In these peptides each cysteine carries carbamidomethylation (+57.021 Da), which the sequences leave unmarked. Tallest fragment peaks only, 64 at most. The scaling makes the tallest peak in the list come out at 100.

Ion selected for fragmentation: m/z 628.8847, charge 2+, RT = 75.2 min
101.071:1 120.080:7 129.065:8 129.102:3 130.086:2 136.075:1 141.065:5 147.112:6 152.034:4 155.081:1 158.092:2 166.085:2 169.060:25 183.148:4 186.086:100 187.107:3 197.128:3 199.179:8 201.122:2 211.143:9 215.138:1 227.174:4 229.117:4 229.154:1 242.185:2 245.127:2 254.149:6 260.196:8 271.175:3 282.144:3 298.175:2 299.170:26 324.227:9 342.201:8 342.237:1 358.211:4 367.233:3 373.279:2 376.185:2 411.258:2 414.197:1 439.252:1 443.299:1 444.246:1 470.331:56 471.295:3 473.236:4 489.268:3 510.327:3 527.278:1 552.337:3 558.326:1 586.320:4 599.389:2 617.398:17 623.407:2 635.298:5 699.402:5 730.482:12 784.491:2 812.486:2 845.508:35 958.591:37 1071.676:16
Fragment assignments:
147.112 y1
260.196 y2
373.279 y3
470.331 y4
617.398 y5
730.482 y6
845.508 y7
958.591 y8
1071.676 y9
186.086 b2
299.170 b3
527.278 b5
129.102 y1-H2O
130.086 y1-NH3
242.185 y2-H2O
169.060 b2-NH3
282.144 b3-NH3
158.092 a2
271.175 a3
183.148 internal PL-CO
199.179 internal IL-CO
201.122 internal LD-CO
211.143 internal PL
227.174 internal IL
229.117 internal LD
245.127 internal FP
324.227 internal PLL
342.201 internal ILD
358.211 internal IFP
376.185 internal DIF
471.295 internal IFPL
473.236 internal DIFP
489.268 internal LDIF
101.071 immonium Q
120.080 immonium F
First choice: GQILDIFPLLK, probability 0.99
Modified residues: none; Calculated monoisotopic mass: 1255.7540 Da; Precursor mass error: +0.7 ppm; Explained intensity: 85%; Cleavages seen: 9 of 10; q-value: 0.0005; Source protein: Steroid 21-hydroxylase (LOC116287483, A0A6P8H3J2); Residues: 215-225; Observed mass: 1255.755 Da; Stretches of unproven order: G1-Q2

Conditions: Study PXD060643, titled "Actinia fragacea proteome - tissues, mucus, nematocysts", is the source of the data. In terms of species, the sample is from Actinia fragacea. Experimental condition: extract: SDT buffer protein extract, trypsin digest. Proteins were subjected to digestion with trypsin. The measurements were made on Q Exactive HF.